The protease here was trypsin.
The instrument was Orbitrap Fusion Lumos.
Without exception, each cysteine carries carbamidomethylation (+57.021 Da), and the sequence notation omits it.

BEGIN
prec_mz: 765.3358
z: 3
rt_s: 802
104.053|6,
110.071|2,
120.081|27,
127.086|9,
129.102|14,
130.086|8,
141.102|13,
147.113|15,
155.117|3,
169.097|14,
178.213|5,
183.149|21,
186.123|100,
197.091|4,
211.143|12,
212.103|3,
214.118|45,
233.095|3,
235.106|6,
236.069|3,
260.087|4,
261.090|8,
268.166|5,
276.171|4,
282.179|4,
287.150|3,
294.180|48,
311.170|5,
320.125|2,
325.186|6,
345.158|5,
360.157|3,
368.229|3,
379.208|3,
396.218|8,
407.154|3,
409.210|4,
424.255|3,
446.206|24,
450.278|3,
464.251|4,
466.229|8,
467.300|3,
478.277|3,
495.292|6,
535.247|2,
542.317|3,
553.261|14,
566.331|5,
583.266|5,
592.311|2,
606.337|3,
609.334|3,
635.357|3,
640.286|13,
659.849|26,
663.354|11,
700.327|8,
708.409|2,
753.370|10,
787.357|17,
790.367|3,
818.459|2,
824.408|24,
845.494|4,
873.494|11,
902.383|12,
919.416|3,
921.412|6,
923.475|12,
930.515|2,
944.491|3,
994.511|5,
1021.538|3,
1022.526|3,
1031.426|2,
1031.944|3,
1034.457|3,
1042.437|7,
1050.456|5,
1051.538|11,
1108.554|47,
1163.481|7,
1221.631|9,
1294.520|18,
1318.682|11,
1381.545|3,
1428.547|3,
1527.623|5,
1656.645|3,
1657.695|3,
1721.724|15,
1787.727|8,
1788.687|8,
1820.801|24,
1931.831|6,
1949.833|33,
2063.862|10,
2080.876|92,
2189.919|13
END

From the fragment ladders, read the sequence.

Precursor neutral mass is 2292.986 Da (m/z 765.3358, charge state 3+).

y series from the C-terminal end, starting value H2O + H+ (19.018):
y1 147.113: +128.095 = K
y2 294.180: +147.067 = F
y3 409.210: +115.030 = D
y4 466.229: +57.019 = G
y5 553.261: +87.032 = S
y6 700.327: +147.066 = F
y7 787.357: +87.030 = S
y8 902.383: +115.026 = D
y9 1031.426: +129.043 = E
y ion 1721.724: +690.298 = residues left unassigned
y ion 1820.801: +99.077 = V
y ion 1949.833: +129.032 = E
y ion 2080.876: +131.043 = M
From: last y ion; to: whole peptide (MH+); difference: 213.12 = a mass that would fit G + R, or N + V

b ions in order from the N-terminus, measured from a proton (1.007):
b2 214.118: +213.111 = a mass that would fit G + R, or N + V
b3 345.158: +131.040 = M

Reading, N- to C-terminus: [213.111 Da]MEV[690.298 Da]EDSFSGDFK (unresolved stretches are given as masses).

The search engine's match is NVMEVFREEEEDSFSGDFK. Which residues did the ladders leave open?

- NV: calculated 213.111, observed 213.111
- FREEE: calculated 690.297, observed 690.298
Peptide mass: 2292.984 Da (calculated).

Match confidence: 99%
What each peak is: 147.11 y(1), 294.18 y(2), 409.21 y(3), 466.23 y(4), 553.26 y(5), 700.33 y(6), 787.36 y(7), 902.38 y(8), 1031.43 y(9), 1721.72 y(14), 1820.80 y(15), 1949.83 y(16), 2080.88 y(17), 214.12 b(2), 345.16 b(3), 129.10 y(1)-H2O, 130.09 y(1)-NH3, 276.17 y(2)-H2O, 535.25 y(5)-H2O, 1931.83 y(16)-H2O, 2063.86 y(17)-NH3, 1031.94 y(17)-H2O 2+, 197.09 b(2)-NH3, 186.12 a(2), 233.10 int(ME-CO), 235.11 int(SF), 260.09 int(SGD), 261.09 int(ME), 320.13 int(GDF), 360.16 int(VME), 407.15 int(FSGD), 104.05 Imm-M, 120.08 Imm-F